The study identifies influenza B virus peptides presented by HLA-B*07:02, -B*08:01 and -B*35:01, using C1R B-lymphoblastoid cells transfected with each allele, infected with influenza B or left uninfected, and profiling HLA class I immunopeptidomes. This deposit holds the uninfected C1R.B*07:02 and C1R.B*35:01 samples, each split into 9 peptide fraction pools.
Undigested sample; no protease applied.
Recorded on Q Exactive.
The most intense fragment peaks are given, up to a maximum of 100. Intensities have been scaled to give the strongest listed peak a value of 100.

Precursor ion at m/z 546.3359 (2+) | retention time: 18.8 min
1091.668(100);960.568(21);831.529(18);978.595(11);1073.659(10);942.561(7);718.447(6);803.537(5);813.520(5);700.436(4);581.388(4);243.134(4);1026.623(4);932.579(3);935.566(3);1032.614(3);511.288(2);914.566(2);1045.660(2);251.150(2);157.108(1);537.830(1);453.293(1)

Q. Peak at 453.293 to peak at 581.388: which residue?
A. Observed difference: 128.095. Matching residue: lysine (K). Residue mass: 128.095.

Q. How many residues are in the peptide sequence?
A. Residue count: 9.

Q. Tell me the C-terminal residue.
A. L/I, leucine or isoleucine.

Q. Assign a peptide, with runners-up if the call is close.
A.
1. RPAKKHLEL | secure

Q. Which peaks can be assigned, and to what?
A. y2-H2O 243.134; b4 453.293; y4 511.288; b5 581.388; b6-H2O 700.436; b6 718.447; a7 803.537; b7-H2O 813.520; b7 831.529; a8 932.579; y8 935.566; b8-H2O 942.561; b8 960.568; prec 1091.668

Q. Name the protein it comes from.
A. U3 small nucleolar RNA-associated protein 15 homolog (UTP15, Q8TED0), residues 355 to 363.

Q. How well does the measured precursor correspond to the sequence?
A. The mass error is -3.5 ppm, as the calculated m/z is 546.3378.